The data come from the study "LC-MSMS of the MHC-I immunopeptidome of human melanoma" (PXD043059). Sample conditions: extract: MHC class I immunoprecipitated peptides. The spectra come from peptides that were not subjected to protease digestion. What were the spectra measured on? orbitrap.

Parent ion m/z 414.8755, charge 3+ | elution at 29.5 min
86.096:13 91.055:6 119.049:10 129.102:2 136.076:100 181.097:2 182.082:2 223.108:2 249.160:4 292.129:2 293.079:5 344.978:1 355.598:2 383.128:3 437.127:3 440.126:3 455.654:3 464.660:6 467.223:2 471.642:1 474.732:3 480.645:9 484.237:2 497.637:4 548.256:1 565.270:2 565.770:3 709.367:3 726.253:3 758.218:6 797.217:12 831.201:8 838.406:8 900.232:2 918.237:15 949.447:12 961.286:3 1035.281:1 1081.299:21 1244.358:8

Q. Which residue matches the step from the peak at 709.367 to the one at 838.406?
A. Observed 129.039, residue mass 129.043, matched to glutamate (E).

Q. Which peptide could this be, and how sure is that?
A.
* LYQENKREY - very strong, 99%

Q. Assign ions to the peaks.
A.
- 182.082: y1 +Y
- 467.223: y3 +RE
- 709.367: y5 +NK
- 838.406: y6 +E
- 565.270: y8++ +YQ
- 949.447: y7-NH3
- 474.732: y7-H2O++
- 249.160: a2
- 292.129: int YQ
- 86.096: Imm-L/I
- 136.076: Imm-Y

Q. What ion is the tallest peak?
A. Peak at m/z 136.076, assigned Imm-Y: the immonium ion of tyrosine.